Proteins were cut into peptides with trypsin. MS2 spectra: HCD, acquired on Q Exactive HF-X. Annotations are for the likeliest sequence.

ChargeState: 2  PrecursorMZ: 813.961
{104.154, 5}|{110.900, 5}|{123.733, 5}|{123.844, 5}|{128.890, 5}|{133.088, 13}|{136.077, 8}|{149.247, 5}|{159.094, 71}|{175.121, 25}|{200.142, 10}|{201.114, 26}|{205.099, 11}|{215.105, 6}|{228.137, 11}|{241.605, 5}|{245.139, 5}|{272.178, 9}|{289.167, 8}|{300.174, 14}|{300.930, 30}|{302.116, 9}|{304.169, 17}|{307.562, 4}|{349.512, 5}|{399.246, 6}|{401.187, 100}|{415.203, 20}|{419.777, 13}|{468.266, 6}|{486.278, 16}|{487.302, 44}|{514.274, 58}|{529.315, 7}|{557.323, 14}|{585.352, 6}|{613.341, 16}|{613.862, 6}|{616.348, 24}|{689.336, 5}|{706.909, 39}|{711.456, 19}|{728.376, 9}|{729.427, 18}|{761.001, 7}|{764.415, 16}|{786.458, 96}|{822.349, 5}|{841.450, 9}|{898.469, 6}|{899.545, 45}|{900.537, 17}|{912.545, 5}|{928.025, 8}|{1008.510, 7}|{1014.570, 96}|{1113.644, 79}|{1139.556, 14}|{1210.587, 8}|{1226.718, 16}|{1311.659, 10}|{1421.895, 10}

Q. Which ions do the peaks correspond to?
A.
y1: 175.12
y4: 487.30
y5: 616.35
y6: 729.43
y7: 786.46
y8: 899.55
y9: 1014.57
y10: 1113.64
y10++: 557.32
y11: 1226.72
y11++: 613.86
y12++: 706.91
y13++: 764.42
b2: 215.11
b3: 401.19
b4: 514.27
b5: 613.34
b6: 728.38
b7: 841.45
b8: 898.47
a4: 486.28
int. WL-CO: 272.18
int. WL: 300.17
int. DW: 302.12
int. WLV: 399.25
int. DWL: 415.20
imm W: 159.09

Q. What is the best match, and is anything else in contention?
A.
1) VDWLVDLGIEPSKR (confidence 99%)

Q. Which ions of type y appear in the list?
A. y1, y4, y5, y6, y7, y8, y9, y10, y11, y12 and y13.